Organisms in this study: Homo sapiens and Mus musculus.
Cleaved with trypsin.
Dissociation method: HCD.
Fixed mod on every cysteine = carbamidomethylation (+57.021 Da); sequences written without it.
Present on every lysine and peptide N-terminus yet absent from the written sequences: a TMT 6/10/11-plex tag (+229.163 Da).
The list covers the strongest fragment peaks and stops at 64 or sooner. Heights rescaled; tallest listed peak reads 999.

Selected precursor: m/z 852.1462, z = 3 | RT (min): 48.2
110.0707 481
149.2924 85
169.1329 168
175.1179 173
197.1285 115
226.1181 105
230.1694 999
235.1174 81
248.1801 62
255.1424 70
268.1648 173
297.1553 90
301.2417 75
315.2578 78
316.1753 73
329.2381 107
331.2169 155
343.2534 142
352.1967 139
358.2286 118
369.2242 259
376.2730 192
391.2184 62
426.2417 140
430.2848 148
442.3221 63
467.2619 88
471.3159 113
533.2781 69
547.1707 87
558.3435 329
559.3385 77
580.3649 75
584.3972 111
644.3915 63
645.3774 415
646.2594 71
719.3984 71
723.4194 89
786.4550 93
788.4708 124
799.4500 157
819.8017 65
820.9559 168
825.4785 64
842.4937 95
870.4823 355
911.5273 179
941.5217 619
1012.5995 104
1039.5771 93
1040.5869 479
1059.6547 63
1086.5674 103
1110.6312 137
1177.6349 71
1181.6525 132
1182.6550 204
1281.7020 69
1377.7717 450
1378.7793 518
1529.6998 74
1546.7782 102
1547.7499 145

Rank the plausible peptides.
TVQSPGAAVHPVAAQSTGVVVPPR
Confidence in the match: 99%

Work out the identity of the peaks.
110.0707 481 H immonium
149.2924 85 ?
169.1329 168 int(PV-CO)
175.1179 173 y(1)
197.1285 115 int(PV)
226.1181 105 int(PGA)
230.1694 999 whole tag
235.1174 81 int(HP)
248.1801 62 ?
255.1424 70 y(2)-NH3
268.1648 173 int(PVA)
297.1553 90 int(PGAA)
301.2417 75 ?
315.2578 78 ?
316.1753 73 ?
329.2381 107 ?
331.2169 155 b(1)
343.2534 142 ?
352.1967 139 y(3)-NH3
358.2286 118 ?
369.2242 259 y(3)
376.2730 192 ?
391.2184 62 ?
426.2417 140 ?
430.2848 148 b(2)
442.3221 63 ?
467.2619 88 int(PVAAQ)
471.3159 113 ?
533.2781 69 int(PGAAVH)
547.1707 87 ?
558.3435 329 b(3)
559.3385 77 ?
580.3649 75 ?
584.3972 111 ?
644.3915 63 ?
645.3774 415 b(4)
646.2594 71 ?
719.3984 71 ?
723.4194 89 ?
786.4550 93 ?
788.4708 124 ?
799.4500 157 b(6)
819.8017 65 ?
820.9559 168 ?
825.4785 64 ?
842.4937 95 a(7)
870.4823 355 b(7)
911.5273 179 y(9)
941.5217 619 b(8)
1012.5995 104 a(9)
1039.5771 93 y(10)
1040.5869 479 b(9)
1059.6547 63 ?
1086.5674 103 ?
1110.6312 137 y(11)
1177.6349 71 b(10)
1181.6525 132 y(12)
1182.6550 204 ?
1281.7020 69 ?
1377.7717 450 y(14)
1378.7793 518 y(14)+i
1529.6998 74 ?
1546.7782 102 ?
1547.7499 145 ?

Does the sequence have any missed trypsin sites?
No, none.

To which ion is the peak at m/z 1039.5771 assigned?
The annotation at m/z 1039.5771 is y(10), which stands for the last 10 residues (QSTGVVVPPR), charge 1+.

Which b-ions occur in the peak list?
b1, b2, b3, b4, b6, b7, b8, b9 and b10.

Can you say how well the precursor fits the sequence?
The theoretical value, m/z 852.1483, yields a relative error of -2.4 ppm.